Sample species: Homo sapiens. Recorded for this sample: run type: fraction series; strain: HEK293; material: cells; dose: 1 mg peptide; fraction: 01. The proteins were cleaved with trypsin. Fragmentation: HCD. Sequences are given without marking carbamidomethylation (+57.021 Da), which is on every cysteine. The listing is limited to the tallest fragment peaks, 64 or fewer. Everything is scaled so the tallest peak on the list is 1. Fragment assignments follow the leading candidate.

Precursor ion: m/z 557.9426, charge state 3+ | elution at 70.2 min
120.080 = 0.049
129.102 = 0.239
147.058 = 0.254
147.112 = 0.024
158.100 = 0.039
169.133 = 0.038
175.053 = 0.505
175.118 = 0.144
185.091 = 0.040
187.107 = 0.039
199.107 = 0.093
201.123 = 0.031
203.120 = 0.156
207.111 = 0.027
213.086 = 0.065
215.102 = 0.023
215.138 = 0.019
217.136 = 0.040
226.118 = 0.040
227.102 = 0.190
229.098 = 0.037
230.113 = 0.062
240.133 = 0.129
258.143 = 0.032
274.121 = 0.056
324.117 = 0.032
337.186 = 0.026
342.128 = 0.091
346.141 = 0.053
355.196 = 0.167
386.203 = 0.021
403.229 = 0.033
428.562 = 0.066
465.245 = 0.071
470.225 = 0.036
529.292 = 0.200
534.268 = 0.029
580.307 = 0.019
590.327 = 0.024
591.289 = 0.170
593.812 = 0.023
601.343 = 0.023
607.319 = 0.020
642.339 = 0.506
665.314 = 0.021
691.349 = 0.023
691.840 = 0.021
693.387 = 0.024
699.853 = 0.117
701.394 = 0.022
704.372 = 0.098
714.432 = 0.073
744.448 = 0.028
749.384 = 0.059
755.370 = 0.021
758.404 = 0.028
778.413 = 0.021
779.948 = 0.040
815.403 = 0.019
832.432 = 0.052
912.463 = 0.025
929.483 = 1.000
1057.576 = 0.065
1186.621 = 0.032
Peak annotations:
a_1: 147.058
b_1: 175.053
y_1: 175.118
int(DP-CO): 185.091
int(VD-CO): 187.107
int(PE-CO): 199.107
int(DP): 213.086
int(VD): 215.102
int(PQ): 226.118
int(PE): 227.102
int(EK-H2O): 240.133
int(EK): 258.143
b_2: 274.121
int(DPE-H2O): 324.117
int(PEK-H2O): 337.186
int(DPE): 342.128
int(PEK): 355.196
y_3-NH3: 386.203
y_3: 403.229
y_11^3: 428.562
y_8^2: 465.245
int(DPEK): 470.225
y_9^2: 529.292
y_4: 534.268
int(PEKPQ): 580.307
y_5: 591.289
y_10^2: 593.812
y_11^2: 642.339
b_12^2: 691.840
int(PEKPQL): 693.387
y_12^2: 699.853
y_6: 704.372
y_13^2: 749.384
y_7-NH3: 815.403
y_7: 832.432
y_8-NH3: 912.463
y_8: 929.483
y_9: 1057.576
y_10: 1186.621
Sequence: (carb)-MVDPEKPQLGMIDR, 0.99
Modifications: carbamylation on the N-terminus | Elemental formula: C70H118N20O23S2 | Calculated mass: 1670.8120 Da | Error: -3.6 ppm | Explained intensity: 80% | Backbone bonds with an ion: 13 of 13 | From protein: Poly [ADP-ribose] polymerase 1 (PARP1, P09874) | Protein positions: 143-156 | Protein's organism: Homo sapiens | Observed mass: 1670.806 Da